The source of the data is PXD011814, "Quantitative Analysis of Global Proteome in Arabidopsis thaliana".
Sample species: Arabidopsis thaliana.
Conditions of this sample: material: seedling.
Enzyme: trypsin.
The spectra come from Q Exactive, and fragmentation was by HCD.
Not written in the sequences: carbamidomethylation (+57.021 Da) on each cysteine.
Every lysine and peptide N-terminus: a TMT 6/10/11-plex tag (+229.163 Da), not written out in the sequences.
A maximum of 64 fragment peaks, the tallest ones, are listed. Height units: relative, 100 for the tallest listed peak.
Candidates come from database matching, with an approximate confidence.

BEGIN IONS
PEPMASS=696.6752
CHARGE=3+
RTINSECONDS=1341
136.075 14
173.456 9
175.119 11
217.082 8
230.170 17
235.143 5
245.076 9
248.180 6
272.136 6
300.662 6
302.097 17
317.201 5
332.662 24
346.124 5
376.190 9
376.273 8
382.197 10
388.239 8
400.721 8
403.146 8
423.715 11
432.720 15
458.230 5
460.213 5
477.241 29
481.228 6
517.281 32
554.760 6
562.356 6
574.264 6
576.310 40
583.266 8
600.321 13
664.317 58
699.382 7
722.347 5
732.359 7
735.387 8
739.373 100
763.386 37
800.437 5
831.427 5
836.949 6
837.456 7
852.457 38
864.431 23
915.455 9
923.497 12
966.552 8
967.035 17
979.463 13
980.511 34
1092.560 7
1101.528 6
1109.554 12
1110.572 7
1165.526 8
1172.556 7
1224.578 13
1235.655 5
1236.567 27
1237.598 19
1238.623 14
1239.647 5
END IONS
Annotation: 175.119 (y1 +R); 376.190 (y3 +SN); 477.241 (y4 +T); 576.310 (y5 +V); 739.373 (y6 +Y); 852.457 (y7 +I); 923.497 (y8 +A); 980.511 (y9 +G); 1109.554 (y10 +E); 1224.578 (y11 +D); 317.201 (b1 +S); 388.239 (b2 +A); 517.281 (b3 +E); 664.317 (b4 +M(ox)); 763.386 (b5 +V); 864.431 (b6 +T); 979.463 (b7 +D); 1165.526 (b9 +EG); 1236.567 (b10 +A); 272.136 (y2-NH3); 460.213 (y4-NH3); 722.347 (y6-NH3); 600.321 (b4-CH4SO); 699.382 (b5-CH4SO); 800.437 (b6-CH4SO); 915.455 (b7-CH4SO); 1101.528 (b9-CH4SO); 1172.556 (b10-CH4SO); 735.387 (a5); 217.082 (internal TD); 245.076 (internal DE); 302.097 (internal DEG); 346.124 (internal TDE); 403.146 (internal TDEG); 136.075 (imm. Y); 230.170 (tag ion)
Possible sequences: {"SAEM(ox)VTDEGAIYVTSNR": "99%"}
Modifications: oxidation on M4; Chemical formula: C84[13C]4H143N22[15N]O33S; Precursor error: -0.3 ppm; Share of listed intensity explained: 73%; Observed mass: 2087.004 Da; Order taken from the database: S15-N16